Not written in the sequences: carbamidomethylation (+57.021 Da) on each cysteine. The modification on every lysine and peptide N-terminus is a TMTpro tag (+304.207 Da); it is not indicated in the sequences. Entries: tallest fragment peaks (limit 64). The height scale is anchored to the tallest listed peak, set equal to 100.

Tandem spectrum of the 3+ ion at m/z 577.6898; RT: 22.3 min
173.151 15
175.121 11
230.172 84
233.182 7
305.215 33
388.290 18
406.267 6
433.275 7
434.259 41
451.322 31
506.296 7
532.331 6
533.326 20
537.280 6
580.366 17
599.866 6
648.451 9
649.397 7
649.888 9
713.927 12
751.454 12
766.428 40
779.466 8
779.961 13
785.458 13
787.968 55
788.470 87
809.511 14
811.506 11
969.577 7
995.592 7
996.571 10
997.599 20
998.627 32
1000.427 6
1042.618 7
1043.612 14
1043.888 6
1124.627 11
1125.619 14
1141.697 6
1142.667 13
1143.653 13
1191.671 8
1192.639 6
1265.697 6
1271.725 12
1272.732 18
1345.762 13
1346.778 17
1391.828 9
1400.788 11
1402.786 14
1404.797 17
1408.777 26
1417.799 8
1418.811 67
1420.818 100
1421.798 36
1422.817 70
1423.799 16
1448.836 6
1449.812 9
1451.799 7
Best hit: EVKGEEK - 90%
Molecular formula: C58[13C]21H134N12[15N]6O23
Calculated monoisotopic mass: 1730.0396 Da
Error: +4.6 ppm
Bonds covered: 5 of 6
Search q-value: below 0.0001
Observed mass: 1730.048 Da
Matched peaks: 305.215 -> tag ion, 406.267 -> a1, 433.275 -> y6³⁺, 434.259 -> b1, 451.322 -> y1, 533.326 -> b2, 580.366 -> y2, 599.866 -> y5²⁺, 649.397 -> y6²⁺, 766.428 -> y4

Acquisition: Sample source (organism): Mus musculus. Sample conditions: material: medial prefrontal cortex. Cleaved with trypsin. Mass spectrometer: Orbitrap Fusion Lumos.